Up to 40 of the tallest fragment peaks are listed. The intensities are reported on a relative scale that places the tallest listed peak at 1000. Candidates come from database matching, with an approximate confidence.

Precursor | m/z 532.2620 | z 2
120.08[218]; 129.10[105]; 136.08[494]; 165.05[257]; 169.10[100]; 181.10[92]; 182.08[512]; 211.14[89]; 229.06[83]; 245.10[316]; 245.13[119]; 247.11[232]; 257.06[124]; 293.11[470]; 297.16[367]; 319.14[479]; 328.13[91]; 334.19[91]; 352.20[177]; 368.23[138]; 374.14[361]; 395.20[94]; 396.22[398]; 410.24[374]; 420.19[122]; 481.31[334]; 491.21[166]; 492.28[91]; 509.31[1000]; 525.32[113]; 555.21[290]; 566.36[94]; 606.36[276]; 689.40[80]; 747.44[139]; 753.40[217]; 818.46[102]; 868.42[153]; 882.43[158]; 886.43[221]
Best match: LPAQVPM[Oxidation]EY
Match probability: 98%
Modified residues: oxidation on M7
Chemical formula: C48H74N10O15S
Error: +3.6 ppm
Bond coverage: 6 of 8
Observed mass: 1062.509 Da
Residues the ladder does not order: L1-P2, A3-Q4
Fragment matches: 509.31 (b5) | 182.08 (y1) | 136.08 (immonium Y) | 293.11 (y2-H2O) | 396.22 (PAQV internal) | 410.24 (b4) | 297.16 (PAQ internal) | 374.14 (PM[Oxidation]E internal) | 481.31 (a5) | 245.10 (PM[Oxidation] internal) | 555.21 (y4) | 606.36 (b6) | 886.43 (y8-CH4SO) | 753.40 (b7) | 491.21 (y4-CH4SO) | 882.43 (b8) | 169.10 (PA internal) | 492.28 (b5-NH3) | 211.14 (b2)

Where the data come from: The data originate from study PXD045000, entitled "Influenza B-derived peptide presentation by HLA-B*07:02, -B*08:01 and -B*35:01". Organism of origin: Homo sapiens. The study identifies influenza B virus peptides presented by HLA-B*07:02, -B*08:01 and -B*35:01, using C1R B-lymphoblastoid cells transfected with each allele, infected with influenza B or left uninfected, and profiling HLA class I immunopeptidomes. This deposit holds the uninfected C1R.B*07:02 and C1R.B*35:01 samples, each split into 9 peptide fraction pools. Sample details: strain: C1R.B*35:01; material: B-lymphoblastoid cells; genotype: transfected with HLA-B*35:01; treatment: uninfected; extract: HLA class I peptides immunopurified with W6/32 antibody; fraction: pool 7. Peptides analyzed as is, no protease digest. The experiment used Q Exactive as its mass spectrometer.